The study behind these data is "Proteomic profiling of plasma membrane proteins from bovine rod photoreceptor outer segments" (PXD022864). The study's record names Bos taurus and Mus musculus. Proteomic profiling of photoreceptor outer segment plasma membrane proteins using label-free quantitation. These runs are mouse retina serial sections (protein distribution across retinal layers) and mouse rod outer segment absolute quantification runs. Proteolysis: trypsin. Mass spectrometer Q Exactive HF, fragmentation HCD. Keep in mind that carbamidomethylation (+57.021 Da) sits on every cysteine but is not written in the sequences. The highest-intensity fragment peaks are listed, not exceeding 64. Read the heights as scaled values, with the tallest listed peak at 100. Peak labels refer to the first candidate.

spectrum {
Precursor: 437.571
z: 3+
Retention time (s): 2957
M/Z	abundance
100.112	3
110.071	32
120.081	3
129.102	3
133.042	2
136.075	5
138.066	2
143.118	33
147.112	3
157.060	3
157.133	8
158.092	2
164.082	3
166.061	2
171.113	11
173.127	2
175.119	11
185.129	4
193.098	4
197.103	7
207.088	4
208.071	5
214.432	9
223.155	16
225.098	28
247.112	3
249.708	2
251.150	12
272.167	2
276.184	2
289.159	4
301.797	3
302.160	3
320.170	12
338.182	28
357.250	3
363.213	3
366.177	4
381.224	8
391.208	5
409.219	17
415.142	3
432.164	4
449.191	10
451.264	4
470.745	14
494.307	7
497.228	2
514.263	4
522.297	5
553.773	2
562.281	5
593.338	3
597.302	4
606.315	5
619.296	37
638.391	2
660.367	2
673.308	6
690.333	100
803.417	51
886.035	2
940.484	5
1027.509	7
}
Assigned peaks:
m/z 175.119: y1 +R
m/z 289.159: y2 +N
m/z 449.191: y3 +C
m/z 225.098: y3++
m/z 562.281: y4 +L
m/z 619.296: y5 +G
m/z 690.333: y6 +A
m/z 803.417: y7 +I
m/z 940.484: y8 +H
m/z 470.745: y8++
m/z 1027.509: y9 +S
m/z 514.263: y9++
m/z 606.315: y11++ +AL
m/z 171.113: b2 +VA
m/z 158.092: y1-NH3
m/z 432.164: y3-NH3
m/z 673.308: y6-NH3
m/z 143.118: a2
m/z 157.133: internal AL-CO
m/z 185.129: internal AL
m/z 223.155: internal HI-CO
m/z 251.150: internal HI
m/z 320.170: internal LSH-H2O
m/z 338.182: internal LSH
m/z 409.219: internal ALSH
m/z 451.264: internal LSHI
m/z 110.071: imm H
m/z 133.042: imm C(cam)
Match: VALSHIAGLCNR
Estimated probability: 0.99
PTMs: only the fixed ones
Elemental formula: C55H95N19O16S
Calculated monoisotopic mass: 1309.6925 Da
Backbone bonds with an ion: 11 of 11
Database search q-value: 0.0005
Neutral mass: 1309.691 Da